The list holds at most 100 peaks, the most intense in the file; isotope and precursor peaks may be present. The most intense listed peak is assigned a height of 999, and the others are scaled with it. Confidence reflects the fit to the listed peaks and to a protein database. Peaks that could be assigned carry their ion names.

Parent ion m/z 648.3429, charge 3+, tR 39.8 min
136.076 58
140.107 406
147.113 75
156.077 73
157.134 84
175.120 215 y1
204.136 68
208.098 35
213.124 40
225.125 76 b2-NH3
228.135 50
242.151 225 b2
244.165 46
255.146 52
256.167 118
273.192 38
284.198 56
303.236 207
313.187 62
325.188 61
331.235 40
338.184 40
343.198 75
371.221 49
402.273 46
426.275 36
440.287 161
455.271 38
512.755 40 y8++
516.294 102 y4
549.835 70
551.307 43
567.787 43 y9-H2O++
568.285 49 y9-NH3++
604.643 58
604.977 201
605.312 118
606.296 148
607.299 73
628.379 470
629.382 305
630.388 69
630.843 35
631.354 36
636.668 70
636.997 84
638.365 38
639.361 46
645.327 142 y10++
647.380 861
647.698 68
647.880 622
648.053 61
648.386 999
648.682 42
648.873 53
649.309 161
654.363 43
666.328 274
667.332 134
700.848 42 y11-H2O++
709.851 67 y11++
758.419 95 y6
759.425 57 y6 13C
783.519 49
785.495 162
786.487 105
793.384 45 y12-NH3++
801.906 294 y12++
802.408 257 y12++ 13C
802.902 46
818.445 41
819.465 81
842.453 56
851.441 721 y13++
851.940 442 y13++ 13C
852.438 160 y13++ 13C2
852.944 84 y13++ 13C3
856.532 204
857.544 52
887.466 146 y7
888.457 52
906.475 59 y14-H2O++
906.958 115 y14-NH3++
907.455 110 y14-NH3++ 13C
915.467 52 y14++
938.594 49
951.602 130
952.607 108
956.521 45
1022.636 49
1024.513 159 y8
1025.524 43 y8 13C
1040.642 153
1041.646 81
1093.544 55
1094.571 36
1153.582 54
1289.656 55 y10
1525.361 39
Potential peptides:
1) LQVK[+56.0262]EHQHEEIQNVR 90%
Elemental formula: C83H135N27O27
Error: +2.5 ppm
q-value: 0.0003
Species: Homo sapiens
Observed mass: 1942.007 Da
Stretches of unproven order: H6-Q7, E10-I11, Q12-V14

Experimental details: The specimen is from Homo sapiens. Conditions of this sample: strain: U2OS; material: cells (histone gel bands from total extract). Proteolytic enzyme: trypsin. Peptides were fragmented with HCD and the spectra were recorded on Q Exactive HF.